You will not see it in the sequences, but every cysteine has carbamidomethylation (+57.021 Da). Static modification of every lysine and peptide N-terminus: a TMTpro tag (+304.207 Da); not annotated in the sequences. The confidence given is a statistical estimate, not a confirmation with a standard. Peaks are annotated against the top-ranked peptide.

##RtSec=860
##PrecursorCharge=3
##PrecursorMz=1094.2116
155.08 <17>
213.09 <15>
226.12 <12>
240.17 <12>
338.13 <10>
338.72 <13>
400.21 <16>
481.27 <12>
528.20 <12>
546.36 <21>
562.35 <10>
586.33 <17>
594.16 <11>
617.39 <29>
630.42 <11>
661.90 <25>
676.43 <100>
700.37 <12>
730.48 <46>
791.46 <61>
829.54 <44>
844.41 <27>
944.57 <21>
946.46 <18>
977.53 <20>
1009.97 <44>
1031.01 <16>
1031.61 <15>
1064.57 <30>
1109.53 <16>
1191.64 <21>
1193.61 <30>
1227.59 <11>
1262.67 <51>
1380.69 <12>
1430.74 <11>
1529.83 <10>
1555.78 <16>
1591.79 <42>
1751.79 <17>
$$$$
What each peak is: y3 at 676.43, y3²⁺ at 338.72, y4 at 791.46, y5 at 977.53, y6 at 1064.57, y7 at 1193.61, y10 at 1591.79, y11 at 1751.79, y14²⁺ at 1009.97, b3 at 546.36, b4 at 617.39, b5 at 730.48, b6 at 829.54, b7 at 944.57, b8 at 1031.61, b9 at 1191.64, b10 at 1262.67, b13 at 1529.83, y2-NH3 at 562.35, int PG at 155.08, int PD at 213.09, int PQ at 226.12, int PDWE at 528.20
Proposed sequence: ALGALVDSCAPGLCPDWESWDPQK - 0.99
Mods: only the fixed ones; Molecular formula: C133[13C]14H224N32[15N]4O44S2; Calculated mass: 3279.6190 Da; Intensity explained: 73%; Backbone bonds with an ion: 15 of 23; Species: Homo sapiens

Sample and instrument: In terms of species, the sample is from Homo sapiens. Conditions of this sample: run type: fraction series; material: spinal cord tissue; extract: high-pH reversed-phase peptide fraction; fraction: 87. The protease used was trypsin. Precursors were fragmented using HCD; instrument: Orbitrap Astral.